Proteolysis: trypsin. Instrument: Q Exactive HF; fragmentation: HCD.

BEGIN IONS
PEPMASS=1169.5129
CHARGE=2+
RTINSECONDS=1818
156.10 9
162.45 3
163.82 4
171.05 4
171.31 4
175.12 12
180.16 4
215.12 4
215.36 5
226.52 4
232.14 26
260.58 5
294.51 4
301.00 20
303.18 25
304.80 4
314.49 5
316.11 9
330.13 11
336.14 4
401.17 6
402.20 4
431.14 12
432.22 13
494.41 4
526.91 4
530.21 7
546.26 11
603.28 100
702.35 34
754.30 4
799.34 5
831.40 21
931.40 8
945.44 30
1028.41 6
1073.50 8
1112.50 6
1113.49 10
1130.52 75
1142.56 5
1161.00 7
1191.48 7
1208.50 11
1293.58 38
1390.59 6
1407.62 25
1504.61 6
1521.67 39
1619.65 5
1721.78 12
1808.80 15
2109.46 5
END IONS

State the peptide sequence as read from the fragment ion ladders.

Precursor m/z = 1169.5129, charge = 2+, neutral mass = 2337.011 Da.

y ladder, read from the C-terminal end, beginning with water plus a proton (19.018):
y1 175.12: +156.10 = R
y2 232.14: +57.02 = G
y3 303.18: +71.04 = A
y4 432.22: +129.04 = E
y5 546.26: +114.04 = N
y6 603.28: +57.02 = G
y7 702.35: +99.07 = V
y8 831.40: +129.05 = E
y9 945.44: +114.04 = N
y10 1073.50: +128.06 = Q
y11 1130.52: +57.02 = G
y12 1293.58: +163.06 = Y
y13 1407.62: +114.04 = N
y14 1521.67: +114.05 = N
y ion 1721.78: +200.11 = a gap that may be L/I + S, or T + V (this step gives no order)
y ion 1808.80: +87.02 = S
Last y ion to MH+: 529.22 = unidentified residues

b ladder as read from the N-terminus, with a proton (1.007) as the base:
b ion 330.13: +329.12 = unidentified residues
b ion 401.17: +71.04 = A
b ion 530.21: +129.04 = E
b ion 931.40: +401.19 = unidentified residues
b ion 1208.50: +277.10 = a gap that may be N + Y (this step gives no order)

Reading, N- to C-terminus: (329.12 Da)AES(200.11 Da)NNYGQNEVGNEAGR (unresolved stretches are given as masses).

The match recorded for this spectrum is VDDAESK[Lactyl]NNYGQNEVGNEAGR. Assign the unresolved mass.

329.12 = VDD (calculated 329.122)
200.11 = K[Lactyl] (calculated 200.116)
Whole peptide: calculated 2337.011 Da, measured 2337.011.

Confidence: 0.90
Explained peaks: [(603.28, "y6"), (1130.52, "y11"), (1521.67, "y14"), (1293.58, "y12"), (702.35, "y7"), (945.44, "y9"), (232.14, "y2"), (303.18, "y3"), (1407.62, "y13"), (831.40, "y8"), (1808.80, "y16"), (432.22, "y4"), (431.14, "int(DDAE)"), (175.12, "y1"), (1721.78, "y15"), (1208.50, "b10"), (330.13, "b3"), (546.26, "y5"), (1113.49, "y11-NH3"), (316.11, "int(DAE)"), (1073.50, "y10"), (931.40, "b8"), (1191.48, "b10-NH3"), (1161.00, "prec-NH3^2+"), (530.21, "b5"), (1112.50, "y11-H2O"), (1028.41, "b9-NH3"), (1390.59, "y13-NH3"), (401.17, "b4"), (799.34, "b7-H2O"), (1619.65, "b14-NH3"), (402.20, "int(SK[Lactyl]N)"), (215.12, "y2-NH3")]